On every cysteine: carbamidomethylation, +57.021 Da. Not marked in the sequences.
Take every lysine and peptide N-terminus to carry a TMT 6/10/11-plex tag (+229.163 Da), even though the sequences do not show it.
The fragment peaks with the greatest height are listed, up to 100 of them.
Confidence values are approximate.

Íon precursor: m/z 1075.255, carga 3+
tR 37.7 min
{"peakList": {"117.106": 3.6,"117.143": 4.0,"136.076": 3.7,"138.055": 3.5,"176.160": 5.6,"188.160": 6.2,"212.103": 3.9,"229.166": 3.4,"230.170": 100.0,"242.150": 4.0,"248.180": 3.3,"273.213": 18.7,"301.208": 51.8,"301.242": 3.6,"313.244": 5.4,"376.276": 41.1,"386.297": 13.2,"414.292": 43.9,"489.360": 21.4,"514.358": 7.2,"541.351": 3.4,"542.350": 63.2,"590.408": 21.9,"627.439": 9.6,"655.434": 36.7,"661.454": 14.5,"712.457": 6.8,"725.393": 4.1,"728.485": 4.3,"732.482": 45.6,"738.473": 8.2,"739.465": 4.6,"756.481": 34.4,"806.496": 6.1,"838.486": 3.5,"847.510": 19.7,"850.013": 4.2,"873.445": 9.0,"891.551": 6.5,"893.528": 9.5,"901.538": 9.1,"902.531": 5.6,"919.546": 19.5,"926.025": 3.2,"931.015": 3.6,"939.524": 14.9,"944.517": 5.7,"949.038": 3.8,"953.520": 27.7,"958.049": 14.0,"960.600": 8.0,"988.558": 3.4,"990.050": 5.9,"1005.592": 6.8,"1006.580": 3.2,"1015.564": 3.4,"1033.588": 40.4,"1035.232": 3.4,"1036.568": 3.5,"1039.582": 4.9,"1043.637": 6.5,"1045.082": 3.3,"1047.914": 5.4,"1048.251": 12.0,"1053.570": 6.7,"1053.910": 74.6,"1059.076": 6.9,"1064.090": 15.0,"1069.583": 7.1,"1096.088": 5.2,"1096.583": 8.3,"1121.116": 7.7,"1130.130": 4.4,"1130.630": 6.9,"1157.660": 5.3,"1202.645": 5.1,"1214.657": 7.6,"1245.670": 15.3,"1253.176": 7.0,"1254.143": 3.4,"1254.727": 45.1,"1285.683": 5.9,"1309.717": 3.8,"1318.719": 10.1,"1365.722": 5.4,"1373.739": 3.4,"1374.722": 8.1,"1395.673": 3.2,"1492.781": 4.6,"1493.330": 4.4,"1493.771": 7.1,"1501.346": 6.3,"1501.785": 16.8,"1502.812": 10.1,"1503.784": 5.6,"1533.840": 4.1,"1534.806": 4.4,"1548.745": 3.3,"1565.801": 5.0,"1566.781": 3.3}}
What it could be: {"AIQLTYNPDESSKPNM[+15.9949]IDAATLK": "secure, 99%"}
Chemical formula: C133[13C]12H238N31[15N]3O45S
Matched intensity: 67%
Bond coverage: 17 of 22
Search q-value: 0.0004
Source protein: Fibrinogen gamma chain (FGG, P02679)
Protein positions: 89-111
Species: Homo sapiens
Neutral mass: 3222.743 Da
Fragment annotation:
m/z 230.17: cleaved tag
m/z 542.35: b3
m/z 301.21: b1
m/z 732.48: y5
m/z 1254.73: y10-64
m/z 414.29: b2
m/z 376.28: y1
m/z 1033.59: b7
m/z 655.43: b4
m/z 756.48: b5
m/z 953.52: b13(2+)
m/z 590.41: y3
m/z 489.36: y2
m/z 847.51: y6
m/z 919.55: b6
m/z 273.21: a1
m/z 1245.67: b9
m/z 1064.09: y16-64(2+)
m/z 958.05: y14-64(2+)
m/z 386.30: a2
m/z 1318.72: y10
m/z 627.44: a4
m/z 901.54: b6-18
m/z 1096.58: y16(2+)+i
m/z 738.47: b5-18
m/z 1374.72: b10
m/z 960.60: y7
m/z 514.36: a3
m/z 1069.58: prec-17(3+)
m/z 1059.08: b15(2+)
m/z 1005.59: a7
m/z 1043.64: y8-64
m/z 891.55: a6
m/z 990.05: y14(2+)
m/z 944.52: b13-18(2+)
m/z 1096.09: y16(2+)
m/z 728.49: a5
m/z 242.15: internal IQ
m/z 212.10: internal NP
m/z 136.08: immonium Y

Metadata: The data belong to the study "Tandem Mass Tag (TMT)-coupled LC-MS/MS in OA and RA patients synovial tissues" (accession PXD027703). The sample was obtained from Homo sapiens. Enzyme used for proteolysis: trypsin. Which instrument and fragmentation? Q Exactive and HCD.